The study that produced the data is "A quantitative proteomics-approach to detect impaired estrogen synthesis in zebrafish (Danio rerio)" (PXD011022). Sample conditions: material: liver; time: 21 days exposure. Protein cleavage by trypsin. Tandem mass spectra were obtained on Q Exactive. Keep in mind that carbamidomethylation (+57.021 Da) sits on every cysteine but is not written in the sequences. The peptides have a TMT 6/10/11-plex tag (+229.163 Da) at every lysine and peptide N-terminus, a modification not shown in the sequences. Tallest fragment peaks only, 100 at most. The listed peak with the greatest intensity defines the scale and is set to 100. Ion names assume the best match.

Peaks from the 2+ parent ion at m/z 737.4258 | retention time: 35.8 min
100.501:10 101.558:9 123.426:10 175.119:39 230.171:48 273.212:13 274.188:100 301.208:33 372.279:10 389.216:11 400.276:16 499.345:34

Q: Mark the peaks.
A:
- y1, 175.119
- y2, 274.188
- y3, 389.216
- b1, 301.208
- b2, 400.276
- b3, 499.345
- a1, 273.212
- a2, 372.279
- intact tag, 230.171

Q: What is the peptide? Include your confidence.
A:
1. AVVVGTITDDVR (prob. 99%)